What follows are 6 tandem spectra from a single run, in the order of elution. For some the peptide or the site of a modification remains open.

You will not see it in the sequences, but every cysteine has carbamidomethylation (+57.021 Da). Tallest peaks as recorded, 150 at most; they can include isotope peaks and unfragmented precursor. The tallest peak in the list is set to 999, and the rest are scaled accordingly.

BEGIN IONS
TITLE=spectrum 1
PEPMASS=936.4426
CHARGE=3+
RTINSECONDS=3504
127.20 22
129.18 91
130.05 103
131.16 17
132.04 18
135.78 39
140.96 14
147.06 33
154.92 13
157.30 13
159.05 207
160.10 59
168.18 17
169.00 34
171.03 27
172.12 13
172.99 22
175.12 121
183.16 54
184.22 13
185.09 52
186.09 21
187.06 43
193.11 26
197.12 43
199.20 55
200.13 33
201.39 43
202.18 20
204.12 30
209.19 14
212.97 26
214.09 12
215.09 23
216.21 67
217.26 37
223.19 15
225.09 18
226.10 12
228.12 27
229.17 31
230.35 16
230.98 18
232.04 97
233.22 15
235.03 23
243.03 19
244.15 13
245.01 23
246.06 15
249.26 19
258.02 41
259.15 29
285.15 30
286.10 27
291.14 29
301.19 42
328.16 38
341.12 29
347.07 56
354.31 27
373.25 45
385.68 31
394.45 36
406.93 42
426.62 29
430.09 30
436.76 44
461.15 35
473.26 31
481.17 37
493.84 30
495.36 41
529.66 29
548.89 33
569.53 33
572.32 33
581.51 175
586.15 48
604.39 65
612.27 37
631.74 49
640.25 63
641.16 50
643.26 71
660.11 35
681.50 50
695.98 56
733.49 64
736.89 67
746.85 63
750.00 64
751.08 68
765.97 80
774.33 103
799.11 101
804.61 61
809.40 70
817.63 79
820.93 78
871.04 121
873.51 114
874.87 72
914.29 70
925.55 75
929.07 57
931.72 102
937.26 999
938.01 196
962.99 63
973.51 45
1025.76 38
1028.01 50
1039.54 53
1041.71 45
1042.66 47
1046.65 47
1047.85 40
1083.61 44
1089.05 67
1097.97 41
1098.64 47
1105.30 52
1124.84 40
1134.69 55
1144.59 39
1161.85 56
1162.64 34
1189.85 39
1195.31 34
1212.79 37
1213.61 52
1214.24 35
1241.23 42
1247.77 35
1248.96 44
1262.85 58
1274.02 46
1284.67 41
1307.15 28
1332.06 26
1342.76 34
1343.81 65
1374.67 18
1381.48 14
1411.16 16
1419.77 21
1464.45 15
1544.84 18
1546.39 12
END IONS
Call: VDGIVPPDVMPYTFGGNWFADAPADR
Estimated confidence: 0.60
Next best: none in contention
Measured neutral mass: 2806.306 Da
Assigned peaks:
  157.30 y1-18
  159.05 imm. W
  175.12 y1
  187.06 a2
  197.12 b2-18
  215.09 b2
  581.51 b6
  973.51 b18^2

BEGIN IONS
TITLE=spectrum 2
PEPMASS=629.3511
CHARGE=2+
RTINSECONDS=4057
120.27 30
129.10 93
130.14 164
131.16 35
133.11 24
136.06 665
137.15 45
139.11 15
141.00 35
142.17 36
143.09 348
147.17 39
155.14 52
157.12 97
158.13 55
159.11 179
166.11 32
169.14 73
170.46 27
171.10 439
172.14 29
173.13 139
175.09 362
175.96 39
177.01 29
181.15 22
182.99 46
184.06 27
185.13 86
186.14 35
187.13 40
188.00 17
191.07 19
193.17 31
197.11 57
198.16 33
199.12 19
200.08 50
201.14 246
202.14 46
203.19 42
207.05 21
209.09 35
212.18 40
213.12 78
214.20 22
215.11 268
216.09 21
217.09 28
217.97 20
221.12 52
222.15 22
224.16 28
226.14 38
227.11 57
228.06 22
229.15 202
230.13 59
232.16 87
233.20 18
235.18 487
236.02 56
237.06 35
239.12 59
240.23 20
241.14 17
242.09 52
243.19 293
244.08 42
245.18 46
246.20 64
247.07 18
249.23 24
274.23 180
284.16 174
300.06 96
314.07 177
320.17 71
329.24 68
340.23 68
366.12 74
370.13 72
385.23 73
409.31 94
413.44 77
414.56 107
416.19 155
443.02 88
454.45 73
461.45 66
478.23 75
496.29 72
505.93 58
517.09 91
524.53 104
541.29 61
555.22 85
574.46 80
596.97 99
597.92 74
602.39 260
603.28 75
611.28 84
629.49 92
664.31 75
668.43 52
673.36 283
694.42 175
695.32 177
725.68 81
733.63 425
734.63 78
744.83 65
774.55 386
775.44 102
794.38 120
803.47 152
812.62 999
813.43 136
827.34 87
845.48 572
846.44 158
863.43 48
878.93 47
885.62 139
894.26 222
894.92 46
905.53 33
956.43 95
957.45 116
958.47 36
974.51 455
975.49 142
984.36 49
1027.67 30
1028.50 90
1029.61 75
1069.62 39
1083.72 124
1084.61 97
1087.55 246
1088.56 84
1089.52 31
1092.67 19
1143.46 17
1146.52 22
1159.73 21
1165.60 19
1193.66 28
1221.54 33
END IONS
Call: AVLEATAWQIR
Estimated confidence: 0.99
Next best: none in contention
Theoretical neutral mass: 1256.6877 Da | Precursor error: -0.1 ppm | Bonds covered: 8 of 10 | Measured neutral mass: 1256.688 Da
Assigned peaks:
  143.09 a2
  157.12 y1-18
  159.11 imm. W
  171.10 b2
  175.09 y1
  284.16 b3
  385.23 a4
  416.19 y3
  602.39 y4
  603.28 y4 M+1
  673.36 y5
  774.55 y6
  775.44 y6 M+1
  845.48 y7
  846.44 y7 M+1
  957.45 y8-17
  958.47 y8-17 M+1
  974.51 y8
  975.49 y8 M+1
  1069.62 y9-18
  1083.72 b10
  1084.61 b10 M+1
  1087.55 y9
  1088.56 y9 M+1

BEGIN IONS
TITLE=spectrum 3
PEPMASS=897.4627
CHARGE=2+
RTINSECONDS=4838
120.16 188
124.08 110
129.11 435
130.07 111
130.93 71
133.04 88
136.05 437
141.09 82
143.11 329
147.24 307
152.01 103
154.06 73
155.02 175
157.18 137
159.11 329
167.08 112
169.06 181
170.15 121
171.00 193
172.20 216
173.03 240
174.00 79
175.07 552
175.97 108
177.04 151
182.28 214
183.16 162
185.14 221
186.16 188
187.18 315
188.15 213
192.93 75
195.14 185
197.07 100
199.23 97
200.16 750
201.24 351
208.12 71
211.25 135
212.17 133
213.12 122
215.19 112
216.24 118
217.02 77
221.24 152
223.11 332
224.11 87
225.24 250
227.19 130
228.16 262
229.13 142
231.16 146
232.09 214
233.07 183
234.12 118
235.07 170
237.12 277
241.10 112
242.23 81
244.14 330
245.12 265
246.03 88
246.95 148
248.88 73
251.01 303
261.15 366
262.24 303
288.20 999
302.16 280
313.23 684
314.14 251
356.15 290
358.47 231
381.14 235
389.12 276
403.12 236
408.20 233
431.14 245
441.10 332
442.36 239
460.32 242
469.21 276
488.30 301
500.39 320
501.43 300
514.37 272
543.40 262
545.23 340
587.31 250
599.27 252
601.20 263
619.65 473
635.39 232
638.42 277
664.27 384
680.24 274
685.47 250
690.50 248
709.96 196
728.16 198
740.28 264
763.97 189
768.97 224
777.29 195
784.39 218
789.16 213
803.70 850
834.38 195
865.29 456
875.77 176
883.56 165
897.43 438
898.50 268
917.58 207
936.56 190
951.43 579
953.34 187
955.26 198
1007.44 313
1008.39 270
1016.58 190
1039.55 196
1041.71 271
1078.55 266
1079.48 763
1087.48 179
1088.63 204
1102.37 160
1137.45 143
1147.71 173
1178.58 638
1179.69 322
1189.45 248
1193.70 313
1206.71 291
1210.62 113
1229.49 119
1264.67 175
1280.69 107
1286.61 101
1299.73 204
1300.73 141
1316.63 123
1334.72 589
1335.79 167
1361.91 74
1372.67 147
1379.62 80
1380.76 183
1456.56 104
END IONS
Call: QALFGVVQGAQYEDLR
Estimated confidence: 0.99
Next best: none in contention
Theoretical neutral mass: 1792.9108 Da | Precursor error: +0.0 ppm | Bonds covered: 9 of 15 | Measured neutral mass: 1792.911 Da
Assigned peaks:
  120.16 imm. F
  136.05 imm. Y
  172.20 a2
  175.07 y1
  200.16 b2
  288.20 y2
  313.23 b3
  403.12 y3
  460.32 b4
  599.27 b6-17
  951.43 y8
  1079.48 y9
  1178.58 y10
  1179.69 y10 M+1
  1316.63 y12-18
  1334.72 y12
  1335.79 y12 M+1

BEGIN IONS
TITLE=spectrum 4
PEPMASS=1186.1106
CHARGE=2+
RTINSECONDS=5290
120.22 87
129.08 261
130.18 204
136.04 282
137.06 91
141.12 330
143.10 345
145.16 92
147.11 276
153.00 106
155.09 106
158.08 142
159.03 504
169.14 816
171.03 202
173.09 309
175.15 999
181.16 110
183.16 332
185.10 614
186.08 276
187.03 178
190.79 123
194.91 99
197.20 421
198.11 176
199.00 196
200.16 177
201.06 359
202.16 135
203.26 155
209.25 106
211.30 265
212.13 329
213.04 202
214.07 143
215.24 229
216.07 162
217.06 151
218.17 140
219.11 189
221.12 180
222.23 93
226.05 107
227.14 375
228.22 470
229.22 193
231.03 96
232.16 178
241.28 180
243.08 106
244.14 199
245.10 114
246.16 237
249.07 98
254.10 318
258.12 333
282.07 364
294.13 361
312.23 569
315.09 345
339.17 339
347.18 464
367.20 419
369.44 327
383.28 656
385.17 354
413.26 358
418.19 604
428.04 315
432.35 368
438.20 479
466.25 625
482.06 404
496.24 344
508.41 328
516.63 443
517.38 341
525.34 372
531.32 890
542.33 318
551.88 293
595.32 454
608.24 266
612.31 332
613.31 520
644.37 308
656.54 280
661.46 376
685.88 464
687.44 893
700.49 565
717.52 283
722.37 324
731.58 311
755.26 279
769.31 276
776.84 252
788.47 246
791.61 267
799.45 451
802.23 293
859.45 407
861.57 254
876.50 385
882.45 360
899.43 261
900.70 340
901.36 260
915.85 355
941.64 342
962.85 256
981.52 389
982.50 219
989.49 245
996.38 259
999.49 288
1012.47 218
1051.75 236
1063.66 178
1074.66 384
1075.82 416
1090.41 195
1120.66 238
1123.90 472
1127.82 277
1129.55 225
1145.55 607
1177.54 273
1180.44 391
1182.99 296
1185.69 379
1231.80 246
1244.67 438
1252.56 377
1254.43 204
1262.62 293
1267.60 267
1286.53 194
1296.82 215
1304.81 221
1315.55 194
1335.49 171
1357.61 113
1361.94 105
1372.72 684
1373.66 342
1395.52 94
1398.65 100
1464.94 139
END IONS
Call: APITTEWTVGAVANTGDGIVAAEK
Estimated confidence: 0.99
Next best: none in contention
Theoretical neutral mass: 2370.2067 Da | Precursor error: -0.0 ppm | Bonds covered: 15 of 23 | Measured neutral mass: 2370.207 Da
Assigned peaks:
  129.08 y1-18
  141.12 a2
  147.11 y1
  159.03 imm. W
  169.14 b2
  282.07 b3
  347.18 y3
  383.28 b4
  418.19 y4
  466.25 b5-18
  517.38 y5
  595.32 b6-18
  613.31 b6
  687.44 y7
  799.45 b7
  859.45 y9
  882.45 b8-18
  981.52 b9-18
  982.50 b9-18 M+1
  999.49 b9
  1074.66 y11
  1145.55 y12
  1244.67 y13
  1372.72 y15
  1373.66 y15 M+1

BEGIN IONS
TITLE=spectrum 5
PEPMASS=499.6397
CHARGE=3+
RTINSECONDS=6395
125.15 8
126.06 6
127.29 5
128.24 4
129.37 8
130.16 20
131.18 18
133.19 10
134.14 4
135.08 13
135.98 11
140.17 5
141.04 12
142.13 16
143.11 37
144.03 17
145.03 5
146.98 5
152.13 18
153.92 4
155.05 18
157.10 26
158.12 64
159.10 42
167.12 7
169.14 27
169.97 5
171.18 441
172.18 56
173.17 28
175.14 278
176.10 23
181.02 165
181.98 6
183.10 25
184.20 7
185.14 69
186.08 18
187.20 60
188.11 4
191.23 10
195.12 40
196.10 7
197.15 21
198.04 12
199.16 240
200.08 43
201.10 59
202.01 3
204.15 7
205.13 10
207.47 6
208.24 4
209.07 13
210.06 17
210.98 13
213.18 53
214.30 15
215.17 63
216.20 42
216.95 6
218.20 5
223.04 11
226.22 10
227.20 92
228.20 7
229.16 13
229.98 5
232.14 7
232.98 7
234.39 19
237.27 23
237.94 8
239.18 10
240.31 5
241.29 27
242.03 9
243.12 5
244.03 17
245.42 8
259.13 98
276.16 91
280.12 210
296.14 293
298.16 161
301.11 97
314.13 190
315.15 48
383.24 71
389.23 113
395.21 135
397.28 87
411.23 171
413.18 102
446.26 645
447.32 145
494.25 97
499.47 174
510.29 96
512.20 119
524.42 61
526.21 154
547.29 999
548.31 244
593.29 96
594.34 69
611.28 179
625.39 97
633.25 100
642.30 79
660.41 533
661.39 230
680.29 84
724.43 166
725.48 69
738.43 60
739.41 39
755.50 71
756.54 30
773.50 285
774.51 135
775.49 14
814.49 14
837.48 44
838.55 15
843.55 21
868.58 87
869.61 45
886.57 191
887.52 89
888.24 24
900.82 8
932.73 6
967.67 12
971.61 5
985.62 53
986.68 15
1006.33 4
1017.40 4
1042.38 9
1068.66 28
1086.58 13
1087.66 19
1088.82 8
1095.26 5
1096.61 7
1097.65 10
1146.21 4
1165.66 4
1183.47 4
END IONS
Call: VVDPTVLLLTGLTR
Estimated confidence: 0.99
Next best: none in contention
Theoretical neutral mass: 1495.8974 Da | Precursor error: -0.1 ppm | Bonds covered: 12 of 13 | Measured neutral mass: 1495.897 Da
Assigned peaks:
  157.10 y1-18
  158.12 y1-17
  171.18 a2
  175.14 y1
  195.12 y3^2
  199.16 b2
  259.13 y2-17
  276.16 y2
  296.14 b3-18
  314.13 b3
  383.24 a4
  389.23 y3
  411.23 b4
  446.26 y4
  447.32 y4 M+1
  494.25 b5-18
  512.20 b5
  526.21 b10^2
  547.29 y5
  548.31 y5 M+1
  593.29 b6-18
  611.28 b6 or b12^2
  642.30 y6-18
  660.41 y6
  661.39 y6 M+1
  724.43 b7
  725.48 b7 M+1
  755.50 y7-18
  756.54 y7-18 M+1
  773.50 y7
  774.51 y7 M+1
  837.48 b8
  838.55 b8 M+1
  868.58 y8-18
  869.61 y8-18 M+1
  886.57 y8
  887.52 y8 M+1
  985.62 y9
  986.68 y9 M+1
  1068.66 y10-18

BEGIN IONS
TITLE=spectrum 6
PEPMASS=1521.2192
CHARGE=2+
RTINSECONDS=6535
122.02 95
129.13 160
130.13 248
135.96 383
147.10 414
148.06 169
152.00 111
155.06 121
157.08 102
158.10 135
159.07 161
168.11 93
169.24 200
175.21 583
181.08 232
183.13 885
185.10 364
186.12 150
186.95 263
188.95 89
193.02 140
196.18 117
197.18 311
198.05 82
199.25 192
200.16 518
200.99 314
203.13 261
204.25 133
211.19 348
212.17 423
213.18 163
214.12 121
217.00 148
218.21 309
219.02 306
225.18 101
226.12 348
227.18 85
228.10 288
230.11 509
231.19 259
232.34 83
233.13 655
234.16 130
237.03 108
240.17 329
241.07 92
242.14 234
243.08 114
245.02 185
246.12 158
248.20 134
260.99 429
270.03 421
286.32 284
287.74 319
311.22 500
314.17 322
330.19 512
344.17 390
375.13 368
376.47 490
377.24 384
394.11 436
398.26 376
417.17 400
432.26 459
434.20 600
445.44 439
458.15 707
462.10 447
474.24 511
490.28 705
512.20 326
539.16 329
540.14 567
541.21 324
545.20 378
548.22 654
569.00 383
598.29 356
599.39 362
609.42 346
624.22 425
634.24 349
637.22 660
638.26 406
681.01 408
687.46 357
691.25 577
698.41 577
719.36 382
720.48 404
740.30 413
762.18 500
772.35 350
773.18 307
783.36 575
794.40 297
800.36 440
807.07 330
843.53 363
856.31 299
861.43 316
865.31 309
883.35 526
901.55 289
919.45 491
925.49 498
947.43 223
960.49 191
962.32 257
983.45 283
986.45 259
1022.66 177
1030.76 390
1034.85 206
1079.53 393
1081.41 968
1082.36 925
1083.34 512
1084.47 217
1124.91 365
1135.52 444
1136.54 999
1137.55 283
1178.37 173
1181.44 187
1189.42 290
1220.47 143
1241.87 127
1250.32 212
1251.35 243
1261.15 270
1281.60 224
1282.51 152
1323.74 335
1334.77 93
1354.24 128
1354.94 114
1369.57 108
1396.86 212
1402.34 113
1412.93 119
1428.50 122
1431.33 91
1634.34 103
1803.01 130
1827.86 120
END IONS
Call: M[+15.9949]ITQM[+15.9949]YFPGDPLFAFDPIYQSITDAK
Estimated confidence: 0.99
Next best: none in contention
Theoretical neutral mass: 3040.4238 Da | Precursor error: +0.0 ppm | Bonds covered: 12 of 25 | Measured neutral mass: 3040.424 Da
Assigned peaks:
  129.13 y1-18
  130.13 y1-17
  135.96 imm. Y
  147.10 y1
  200.16 y2-18
  218.21 y2
  233.13 a2
  260.99 b2
  344.17 b3-18
  434.20 y4
  490.28 b4
  634.24 y6
  637.22 b5
  762.18 y7
  800.36 b6
  925.49 y8
  947.43 b7
  1135.52 y10

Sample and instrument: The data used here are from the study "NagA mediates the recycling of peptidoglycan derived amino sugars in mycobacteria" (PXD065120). The sample was sourced from Mycolicibacterium smegmatis. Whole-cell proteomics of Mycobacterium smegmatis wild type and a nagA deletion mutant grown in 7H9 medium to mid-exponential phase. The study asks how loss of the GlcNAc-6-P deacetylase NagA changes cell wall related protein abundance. Sample details: material: whole cells; medium: Middlebrook 7H9; time: mid-exponential phase (OD600 0.8); genotype: nagA deletion mutant. The protease used was trypsin. Instrument of acquisition: Orbitrap Fusion. Fragments were measured at unit resolution, so match them within 0.5 m/z.